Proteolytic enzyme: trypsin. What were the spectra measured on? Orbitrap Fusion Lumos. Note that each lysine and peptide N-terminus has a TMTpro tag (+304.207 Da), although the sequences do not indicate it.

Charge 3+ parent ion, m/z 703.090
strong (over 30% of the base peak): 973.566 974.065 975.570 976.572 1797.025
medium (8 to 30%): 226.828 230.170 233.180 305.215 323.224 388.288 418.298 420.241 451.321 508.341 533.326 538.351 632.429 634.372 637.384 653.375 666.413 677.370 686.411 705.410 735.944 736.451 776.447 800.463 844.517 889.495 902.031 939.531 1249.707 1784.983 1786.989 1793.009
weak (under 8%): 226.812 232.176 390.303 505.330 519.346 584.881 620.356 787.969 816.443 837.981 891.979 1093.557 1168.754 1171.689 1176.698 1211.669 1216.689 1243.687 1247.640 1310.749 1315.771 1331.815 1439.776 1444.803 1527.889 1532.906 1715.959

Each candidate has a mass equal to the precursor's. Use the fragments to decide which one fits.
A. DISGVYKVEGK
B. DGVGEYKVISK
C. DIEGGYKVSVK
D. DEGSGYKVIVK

DISGVYKVEGK, candidate A. Series b and y, matched ions: 17 for A, 4 for B, 5 for C and 4 for D.

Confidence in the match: 99%
Fragment assignments: 305.22 -> cleaved tag, 420.24 -> b1, 451.32 -> y1, 505.33 -> a2, 508.34 -> y2, 533.33 -> b2, 584.88 -> y5²⁺, 620.36 -> b3, 637.38 -> y3, 666.41 -> y6²⁺, 686.41 -> b7²⁺, 735.94 -> b8²⁺, 736.45 -> y4, 776.45 -> b5, 787.97 -> y9²⁺, 800.46 -> b9²⁺, 844.52 -> y10²⁺, 1168.75 -> y5, 1331.82 -> y6